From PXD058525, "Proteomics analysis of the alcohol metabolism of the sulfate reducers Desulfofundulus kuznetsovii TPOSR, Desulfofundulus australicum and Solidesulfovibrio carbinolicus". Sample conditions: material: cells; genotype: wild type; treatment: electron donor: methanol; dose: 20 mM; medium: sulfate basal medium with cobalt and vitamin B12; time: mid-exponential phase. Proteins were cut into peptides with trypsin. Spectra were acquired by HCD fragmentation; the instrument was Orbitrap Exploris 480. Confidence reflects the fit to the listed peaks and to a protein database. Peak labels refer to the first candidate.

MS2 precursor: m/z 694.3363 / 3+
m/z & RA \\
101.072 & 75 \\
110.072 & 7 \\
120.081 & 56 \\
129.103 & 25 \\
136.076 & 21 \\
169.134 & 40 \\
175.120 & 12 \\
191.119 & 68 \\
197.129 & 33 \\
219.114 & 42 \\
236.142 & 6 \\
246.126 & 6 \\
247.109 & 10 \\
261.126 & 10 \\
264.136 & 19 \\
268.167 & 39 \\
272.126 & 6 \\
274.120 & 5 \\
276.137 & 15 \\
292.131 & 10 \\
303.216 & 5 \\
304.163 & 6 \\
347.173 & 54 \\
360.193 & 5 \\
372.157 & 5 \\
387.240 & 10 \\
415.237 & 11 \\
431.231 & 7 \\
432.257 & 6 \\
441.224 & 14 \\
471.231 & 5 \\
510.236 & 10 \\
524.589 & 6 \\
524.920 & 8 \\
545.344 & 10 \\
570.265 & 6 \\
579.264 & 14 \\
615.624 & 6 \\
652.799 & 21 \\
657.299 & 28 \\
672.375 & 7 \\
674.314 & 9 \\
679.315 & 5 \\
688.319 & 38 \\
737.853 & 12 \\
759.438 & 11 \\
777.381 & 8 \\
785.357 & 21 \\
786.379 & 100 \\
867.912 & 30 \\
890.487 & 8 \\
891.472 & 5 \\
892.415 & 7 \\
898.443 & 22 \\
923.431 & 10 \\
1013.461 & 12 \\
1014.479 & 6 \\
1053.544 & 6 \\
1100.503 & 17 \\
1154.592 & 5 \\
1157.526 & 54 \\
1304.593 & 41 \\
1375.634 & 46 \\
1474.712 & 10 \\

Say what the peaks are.
175.120,y1
304.163,y2
441.224,y3
570.265,y4
657.299,y5
785.357,y6
898.443,y7
1013.461,y8
1100.503,y9
1157.526,y10
579.264,y10++
1304.593,y11
652.799,y11++
1375.634,y12
688.319,y12++
1474.712,y13
737.853,y13++
786.379,y14++
867.912,y15++
219.114,b2
347.173,b3
510.236,b4
679.315,y12-H2O++
777.381,y14-H2O++
923.431,y16-NH3++
191.119,a2
169.134,internal PV-CO
197.129,internal PV
261.126,internal YP
264.136,internal QY-CO
268.167,internal PVA
276.137,internal FQ
292.131,internal QY
360.193,internal YPV
415.237,internal PVAF
431.231,internal YPVA
101.072,immonium Q
110.072,immonium H
120.081,immonium F
136.076,immonium Y

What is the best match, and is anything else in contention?
AFQYPVAFGSDLQSEHER
Confidence: secure

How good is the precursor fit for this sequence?
+10.6 ppm, based on a calculated m/z of 694.3289.

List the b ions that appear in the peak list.
b2, b3 and b4.

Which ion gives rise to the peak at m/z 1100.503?
The signal at m/z 1100.503 corresponds to y9, namely the last 9 residues (SDLQSEHER), charge 1+.

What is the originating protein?
Asparagine--tRNA ligase (asnS, A0A4P6HN73, Solidesulfovibrio carbinolicus), residues 322 to 339.